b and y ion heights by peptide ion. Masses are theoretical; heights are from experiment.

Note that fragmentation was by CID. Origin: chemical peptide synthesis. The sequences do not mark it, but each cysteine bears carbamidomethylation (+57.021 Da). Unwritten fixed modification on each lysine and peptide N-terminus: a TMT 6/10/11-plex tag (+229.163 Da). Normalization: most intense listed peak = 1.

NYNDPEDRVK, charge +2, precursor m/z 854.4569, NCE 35
344.2131: 0.030 <b1>
376.2757: 0.030 <y1>
475.3441: 0.020 <y2>
486.7874: 0.110 <y6++>
507.2765: 0.020 <b2>
617.2885: 0.010 <b8++>
621.3194: 0.040 <b3>
631.4453: 0.280 <y3>
736.3463: 1.000 <b4>
746.4722: 0.110 <y4>
833.3991: 0.010 <b5>
962.4417: 0.050 <b6>
972.5676: 0.890 <y6>
1077.4686: 0.200 <b7>
1087.5945: 0.010 <y7>
1201.6375: 0.020 <y8>
1233.5697: 0.010 <b8>
1332.6382: 0.010 <b9>
1364.7008: 0.020 <y9>

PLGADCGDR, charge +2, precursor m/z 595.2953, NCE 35
175.1190: 0.080 <y1>
290.1459: 0.010 <y2>
347.1674: 0.010 <y3>
432.1874: 0.020 <y8++>
440.3070: 0.120 <b2>
497.3285: 0.090 <b3>
507.1980: 0.880 <y4>
568.3656: 0.130 <b4>
622.2250: 0.030 <y5>
683.3926: 1.000 <b5>
693.2621: 0.030 <y6>
750.2835: 0.150 <y7>
843.4232: 0.050 <b6>
863.3676: 0.050 <y8>
900.4446: 0.040 <b7>
1015.4716: 0.330 <b8>

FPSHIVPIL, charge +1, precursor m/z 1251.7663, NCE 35
377.2386: 0.020 <b1>
561.3234: 0.020 <b3>
698.3823: 0.210 <b4>
811.4664: 0.500 <b5>
875.5349: 0.080 <y8>
910.5348: 1.000 <b6>
1007.5876: 0.020 <b7>
1120.6716: 0.210 <b8>